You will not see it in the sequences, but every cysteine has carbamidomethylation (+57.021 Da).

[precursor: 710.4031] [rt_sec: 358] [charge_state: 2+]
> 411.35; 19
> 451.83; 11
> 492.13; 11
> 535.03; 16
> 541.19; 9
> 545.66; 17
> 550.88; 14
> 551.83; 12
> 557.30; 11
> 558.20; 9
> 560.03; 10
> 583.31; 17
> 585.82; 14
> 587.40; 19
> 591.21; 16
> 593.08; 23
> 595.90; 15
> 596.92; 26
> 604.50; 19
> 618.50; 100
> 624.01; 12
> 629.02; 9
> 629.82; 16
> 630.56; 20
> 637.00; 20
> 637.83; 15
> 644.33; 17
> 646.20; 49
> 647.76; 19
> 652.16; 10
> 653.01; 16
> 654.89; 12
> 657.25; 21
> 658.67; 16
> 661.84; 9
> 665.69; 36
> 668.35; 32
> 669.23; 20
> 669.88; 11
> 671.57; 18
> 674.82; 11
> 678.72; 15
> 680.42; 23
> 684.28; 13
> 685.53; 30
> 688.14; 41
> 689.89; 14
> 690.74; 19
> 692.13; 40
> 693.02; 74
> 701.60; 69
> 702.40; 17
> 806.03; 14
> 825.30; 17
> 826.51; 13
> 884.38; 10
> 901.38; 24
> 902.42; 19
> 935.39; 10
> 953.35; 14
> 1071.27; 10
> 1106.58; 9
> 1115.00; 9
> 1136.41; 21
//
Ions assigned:
- 591.21: y5
- 825.30: y7
- 953.35: y8
- 618.50: y12^2+
- 701.60: p-H2O^2+
Suggested sequence: IAPGAGKPHAHVHK [high, 98%]
Elemental formula: C64H102N22O15 | Theoretical neutral mass: 1418.7895 Da | Mass error: +1.5 ppm | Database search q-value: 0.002 | Order taken from the database: I1-A2, P3-G6, P8-H9, A10-K14

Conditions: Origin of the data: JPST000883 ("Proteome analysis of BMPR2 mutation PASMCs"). Organism(s): Mus musculus. The digesting enzyme was trypsin. The experiment used Orbitrap Fusion ETD as its mass spectrometer. Fragment m/z values are accurate only to about 0.5.